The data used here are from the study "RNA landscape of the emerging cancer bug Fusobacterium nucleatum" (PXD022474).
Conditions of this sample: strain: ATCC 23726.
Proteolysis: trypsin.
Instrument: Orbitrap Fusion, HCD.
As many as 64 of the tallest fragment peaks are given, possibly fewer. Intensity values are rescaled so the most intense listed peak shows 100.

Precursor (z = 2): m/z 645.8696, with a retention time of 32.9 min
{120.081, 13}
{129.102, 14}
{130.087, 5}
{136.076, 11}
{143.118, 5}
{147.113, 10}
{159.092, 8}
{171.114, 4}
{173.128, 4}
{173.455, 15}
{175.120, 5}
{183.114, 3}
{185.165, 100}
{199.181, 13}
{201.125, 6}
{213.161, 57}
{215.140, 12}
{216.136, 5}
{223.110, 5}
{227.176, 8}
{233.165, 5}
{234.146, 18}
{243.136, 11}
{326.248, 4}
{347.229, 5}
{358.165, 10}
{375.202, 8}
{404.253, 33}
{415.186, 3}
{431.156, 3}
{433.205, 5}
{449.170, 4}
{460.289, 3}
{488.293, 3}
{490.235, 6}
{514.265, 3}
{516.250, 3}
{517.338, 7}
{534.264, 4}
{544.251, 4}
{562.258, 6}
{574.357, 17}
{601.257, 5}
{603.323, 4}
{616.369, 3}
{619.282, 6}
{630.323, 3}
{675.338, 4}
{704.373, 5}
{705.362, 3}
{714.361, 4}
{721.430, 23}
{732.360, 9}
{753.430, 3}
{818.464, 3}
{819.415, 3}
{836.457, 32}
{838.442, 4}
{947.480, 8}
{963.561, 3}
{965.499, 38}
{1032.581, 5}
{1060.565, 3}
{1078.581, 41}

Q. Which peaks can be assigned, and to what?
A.
147.113,y1 +K
234.146,y2 +S
347.229,y3 +I
404.253,y4 +G
517.338,y5 +I
574.357,y6 +G
721.430,y7 +F
836.457,y8 +D
965.499,y9 +E
1078.581,y10 +I
213.161,b2 +VI
326.248,b3 +I
129.102,y1-H2O
130.087,y1-NH3
216.136,y2-H2O
947.480,y9-H2O
1060.565,y10-H2O
185.165,a2
143.118,internal-GI-CO
171.114,internal-GI
173.128,internal-IS-CO
183.114,internal-IS-H2O
199.181,internal-II-CO
201.125,internal-IS
215.140,internal-IE-CO
227.176,internal-II
243.136,internal-IE
358.165,internal-IED
375.202,internal-FGIG
449.170,internal-EDFG
120.081,immonium F

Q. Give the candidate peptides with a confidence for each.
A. VIIEDFGIGISK
Confidence: 99%

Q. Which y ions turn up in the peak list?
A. y1, y2, y3, y4, y5, y6, y7, y8, y9 and y10.